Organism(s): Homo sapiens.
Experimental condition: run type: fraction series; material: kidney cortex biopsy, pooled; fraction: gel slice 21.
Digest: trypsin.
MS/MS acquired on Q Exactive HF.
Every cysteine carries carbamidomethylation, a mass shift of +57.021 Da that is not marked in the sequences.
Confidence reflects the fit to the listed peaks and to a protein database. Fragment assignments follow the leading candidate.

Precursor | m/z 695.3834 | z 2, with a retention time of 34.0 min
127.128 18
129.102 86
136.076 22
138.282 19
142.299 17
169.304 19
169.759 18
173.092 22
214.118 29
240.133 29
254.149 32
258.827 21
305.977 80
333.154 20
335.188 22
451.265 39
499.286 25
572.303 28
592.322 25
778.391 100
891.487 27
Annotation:
b2: 173.09
b3-18: 254.15
y3: 335.19
b5: 499.29
y5: 592.32
y7: 778.39
y8: 891.49
Proposed sequence: ATVNLLGEEKKST
Estimated probability: 90%
Mass error: +0.8 ppm; Bonds covered: 5 of 12; Species: Homo sapiens; Precursor neutral mass: 1388.752 Da